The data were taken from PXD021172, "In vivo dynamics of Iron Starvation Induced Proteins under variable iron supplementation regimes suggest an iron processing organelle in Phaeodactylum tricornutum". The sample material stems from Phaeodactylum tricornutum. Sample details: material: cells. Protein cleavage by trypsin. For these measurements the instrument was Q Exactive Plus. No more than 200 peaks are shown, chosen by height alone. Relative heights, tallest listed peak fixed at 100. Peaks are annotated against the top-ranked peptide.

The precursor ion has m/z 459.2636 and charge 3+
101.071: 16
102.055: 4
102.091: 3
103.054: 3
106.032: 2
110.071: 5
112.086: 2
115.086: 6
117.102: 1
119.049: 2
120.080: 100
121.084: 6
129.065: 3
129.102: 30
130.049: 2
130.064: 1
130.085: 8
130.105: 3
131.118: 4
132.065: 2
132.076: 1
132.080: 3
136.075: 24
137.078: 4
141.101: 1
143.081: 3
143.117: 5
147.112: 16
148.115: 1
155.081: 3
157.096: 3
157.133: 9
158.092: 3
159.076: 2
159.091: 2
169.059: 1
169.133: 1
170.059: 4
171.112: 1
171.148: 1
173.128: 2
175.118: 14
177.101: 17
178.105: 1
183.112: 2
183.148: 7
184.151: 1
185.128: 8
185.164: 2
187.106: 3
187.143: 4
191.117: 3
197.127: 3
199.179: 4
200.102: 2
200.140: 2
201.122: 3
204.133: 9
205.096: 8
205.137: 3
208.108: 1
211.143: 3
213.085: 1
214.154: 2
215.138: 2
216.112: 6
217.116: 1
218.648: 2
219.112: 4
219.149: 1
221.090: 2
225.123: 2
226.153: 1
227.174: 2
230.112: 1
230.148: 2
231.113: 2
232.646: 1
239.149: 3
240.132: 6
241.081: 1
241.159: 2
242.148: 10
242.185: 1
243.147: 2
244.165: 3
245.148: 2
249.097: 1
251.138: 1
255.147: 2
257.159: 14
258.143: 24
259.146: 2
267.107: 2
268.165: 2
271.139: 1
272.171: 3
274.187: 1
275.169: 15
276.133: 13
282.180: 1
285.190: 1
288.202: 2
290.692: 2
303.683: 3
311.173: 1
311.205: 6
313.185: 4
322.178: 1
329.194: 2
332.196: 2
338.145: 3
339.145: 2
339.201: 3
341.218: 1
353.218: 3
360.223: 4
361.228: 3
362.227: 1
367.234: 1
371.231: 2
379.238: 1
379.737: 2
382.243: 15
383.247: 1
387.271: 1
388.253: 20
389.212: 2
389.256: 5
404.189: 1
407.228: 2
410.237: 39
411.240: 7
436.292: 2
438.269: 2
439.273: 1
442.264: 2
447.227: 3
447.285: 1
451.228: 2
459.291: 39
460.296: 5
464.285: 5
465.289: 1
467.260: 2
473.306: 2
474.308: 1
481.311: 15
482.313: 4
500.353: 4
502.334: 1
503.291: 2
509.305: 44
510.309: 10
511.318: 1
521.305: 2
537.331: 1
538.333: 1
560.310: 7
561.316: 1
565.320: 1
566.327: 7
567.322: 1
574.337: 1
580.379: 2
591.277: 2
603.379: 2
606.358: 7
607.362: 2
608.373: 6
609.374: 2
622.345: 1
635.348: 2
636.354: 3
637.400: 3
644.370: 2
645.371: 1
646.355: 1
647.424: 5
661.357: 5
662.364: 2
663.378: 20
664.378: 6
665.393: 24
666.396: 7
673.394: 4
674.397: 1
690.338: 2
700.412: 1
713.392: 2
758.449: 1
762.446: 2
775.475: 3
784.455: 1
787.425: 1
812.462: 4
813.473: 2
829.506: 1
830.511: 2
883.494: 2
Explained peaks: 147.11: y1, 275.17: y2, 388.25: y3, 230.15: y4²⁺, 606.36: y5, 303.68: y5²⁺, 663.38: y6, 332.20: y6²⁺, 762.45: y7, 129.07: b1, 200.10: b2, 713.39: b7, 129.10: y1-H2O, 130.09: y1-NH3, 257.16: y2-H2O, 258.14: y2-NH3, 371.23: y3-NH3, 442.26: y4-NH3, 646.36: y6-NH3, 101.07: a1, 276.13: internal GFA, 313.19: internal ALQ, 120.08: Imm-F, 121.08: Imm-F isotope, 148.12: y1 isotope, 259.15: y2-NH3 isotope, 389.26: y3 isotope, 607.36: y5 isotope, 664.38: y6 isotope
Peptide: (cam)-AAMLAVVGFALQK
Probability correct: 65%